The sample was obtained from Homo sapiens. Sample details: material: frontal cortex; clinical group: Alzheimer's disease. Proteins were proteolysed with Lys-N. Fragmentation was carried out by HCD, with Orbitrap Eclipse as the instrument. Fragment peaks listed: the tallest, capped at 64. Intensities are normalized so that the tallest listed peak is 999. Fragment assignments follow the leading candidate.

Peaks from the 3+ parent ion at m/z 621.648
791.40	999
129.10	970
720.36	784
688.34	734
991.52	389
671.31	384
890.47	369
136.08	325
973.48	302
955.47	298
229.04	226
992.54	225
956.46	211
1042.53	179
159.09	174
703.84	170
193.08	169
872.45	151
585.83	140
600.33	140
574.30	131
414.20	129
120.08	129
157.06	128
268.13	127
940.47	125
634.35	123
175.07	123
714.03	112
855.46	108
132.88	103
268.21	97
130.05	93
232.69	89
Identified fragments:
mz,ion
193.08,y2
720.36,y8
791.40,y9
890.47,y10
991.52,y11
574.30,b5
688.34,b6
973.48,b9
175.07,y2-H2O
872.45,y10-H2O
671.31,b6-NH3
955.47,b9-H2O
956.46,b9-NH3
159.09,imm. W
Candidate sequences:
1. KWSTANPSTVAGRVSAGSS: very likely
Elemental formula: C78H127N25O28 | Cleavages seen: 7 of 18 | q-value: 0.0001 | Protein: CLIP-associating protein 2 (CLASP2, O75122) | Position in protein: 338-356 | Protein's organism: Homo sapiens | Order not shown by the fragments: K1-A5, P7-S8, G12-G17